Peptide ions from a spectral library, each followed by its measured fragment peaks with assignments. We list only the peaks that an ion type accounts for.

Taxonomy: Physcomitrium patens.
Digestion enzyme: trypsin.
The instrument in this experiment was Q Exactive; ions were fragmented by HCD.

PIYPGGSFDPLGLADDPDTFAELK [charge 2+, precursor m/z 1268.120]
[120.081] 129 "F immonium"
[129.102] 103 "y1-H2O"
[130.086] 68 "y1-NH3"
[136.075] 167 "Y immonium"
[147.113] 136 "y1"
[155.081] 54 "int. PG"
[183.149] 699 "a2"
[201.086] 31 "int. AE"
[211.144] 935 "b2"
[212.103] 108 "int. PGG"
[213.086] 34 "int. DP"
[219.111] 37 "int. FA"
[233.127] 36 "int. YP-CO"
[242.186] 34 "y2-H2O"
[260.196] 221 "y2"
[261.124] 34 "int. YP"
[268.165] 40 "int. PLG"
[296.124] 76 "int. PDT-H2O"
[299.134] 89 "int. PGGS"
[314.133] 66 "int. PDT"
[318.144] 39 "int. YPG"
[348.154] 34 "int. FAE"
[371.228] 99 "y3-H2O"
[374.207] 244 "b3"
[381.249] 31 "int. PLGL"
[389.238] 96 "y3"
[460.275] 179 "y4"
[471.259] 38 "b4"
[528.278] 39 "b5"
[532.239] 40 "int. PDTFA"
[557.307] 26 "a6"
[561.230] 1000 "int. PGGSFD"
[567.310] 50 "int. PLGLAD"
[585.303] 54 "b6"
[607.346] 84 "y5"
[644.341] 27 "a7"
[654.323] 33 "b7-H2O"
[661.280] 85 "int. PDTFAE"
[672.333] 50 "b7"
[708.393] 178 "y6"
[791.407] 27 "a8"
[801.402] 73 "y15++"
[819.402] 51 "b8"
[902.462] 27 "y8-H2O"
[916.412] 28 "b9-H2O"
[920.474] 867 "y8"
[934.432] 300 "b9"
[1017.489] 26 "y9-H2O"
[1035.502] 210 "y9"
[1072.514] 41 "y21-H2O++"
[1081.523] 359 "y21++"
[1144.565] 50 "b11"
[1150.529] 107 "y10"
[1154.047] 30 "y22-H2O++"
[1163.054] 117 "y22++"
[1201.579] 43 "b12"
[1221.561] 251 "y11"
[1314.655] 25 "b13"
[1315.659] 39 "b13 iso1"
[1334.632] 58 "y12"
[1391.668] 182 "y13"
[1500.736] 30 "b15"
[1601.804] 409 "y15"
[1615.742] 43 "b16"
Match confidence: near certain

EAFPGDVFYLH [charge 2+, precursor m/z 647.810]
[110.071] 181 "H immonium"
[120.081] 1000 "F immonium"
[136.076] 68 "Y immonium"
[155.081] 90 "int. PG"
[156.076] 346 "y1"
[173.092] 305 "a2"
[183.076] 81 "b2-H2O"
[201.087] 408 "b2"
[247.145] 68 "int. VF"
[269.161] 112 "y2"
[270.109] 166 "int. PGD"
[432.222] 106 "y3"
[474.233] 212 "y8++"
[516.243] 86 "int. PGDVF"
[579.296] 69 "y4"
[850.406] 151 "y7"
[947.461] 280 "y8"
Match confidence: near certain

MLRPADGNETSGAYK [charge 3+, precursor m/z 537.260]
[102.055] 496 "E immonium"
[104.053] 815 "M immonium"
[129.102] 724 "y1-H2O"
[136.076] 1000 "Y immonium"
[147.113] 684 "y1"
[217.136] 686 "a2"
[310.176] 428 "y2"
[401.232] 431 "b3"
[438.236] 533 "y4"
[525.265] 908 "y5"
[626.314] 923 "y6"
[684.352] 531 "b6"
[741.370] 496 "b7"
[855.424] 600 "b8"
Match confidence: near certain